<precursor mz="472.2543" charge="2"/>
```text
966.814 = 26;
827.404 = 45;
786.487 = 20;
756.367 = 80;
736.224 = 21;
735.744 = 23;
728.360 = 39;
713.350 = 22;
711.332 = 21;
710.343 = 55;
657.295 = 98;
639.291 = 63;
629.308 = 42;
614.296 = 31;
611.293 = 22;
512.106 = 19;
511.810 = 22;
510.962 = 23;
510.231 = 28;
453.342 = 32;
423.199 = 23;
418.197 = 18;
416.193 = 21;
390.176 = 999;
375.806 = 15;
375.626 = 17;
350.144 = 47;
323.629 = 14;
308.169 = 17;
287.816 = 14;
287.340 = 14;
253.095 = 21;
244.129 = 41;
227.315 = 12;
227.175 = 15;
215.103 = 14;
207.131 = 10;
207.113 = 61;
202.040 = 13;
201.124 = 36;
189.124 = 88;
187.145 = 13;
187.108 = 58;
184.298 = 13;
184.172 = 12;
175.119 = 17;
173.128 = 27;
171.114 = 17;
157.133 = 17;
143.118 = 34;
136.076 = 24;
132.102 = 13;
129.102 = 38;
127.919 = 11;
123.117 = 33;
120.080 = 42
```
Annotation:
b2 +AV 171.11
b3 +H 308.17
b4 +D 423.20
b5 +S 510.23
b6 +F 657.30
b7 +V 756.37
b8 +A 827.40
b6-H2O 639.29
a2 143.12
a6 629.31
imm(F) 120.08
Putative peptide: AVHDSFVAV-[Amidated]
Confidence: high
Modifications: amidation on the C-terminus; Formula: C43H66N12O12; Precursor error: +1.8 ppm; Share of listed intensity explained: 19%; Bonds covered: 7 of 8; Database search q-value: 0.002; Taxon: Homo sapiens; Neutral mass: 942.494 Da; Order not fixed by the main ion series: A1-V2

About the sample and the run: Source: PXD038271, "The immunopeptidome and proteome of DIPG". This sample is of Homo sapiens origin. The sample: strain: SU-DIPG38; material: cultured cells; health: diffuse intrinsic pontine glioma; medium: tumor stem medium; extract: HLA-A2 peptide pull-down (BB7.2); method: Q Exactive Plus, nanoLC-MS/MS DDA. The samples were not digested with a protease.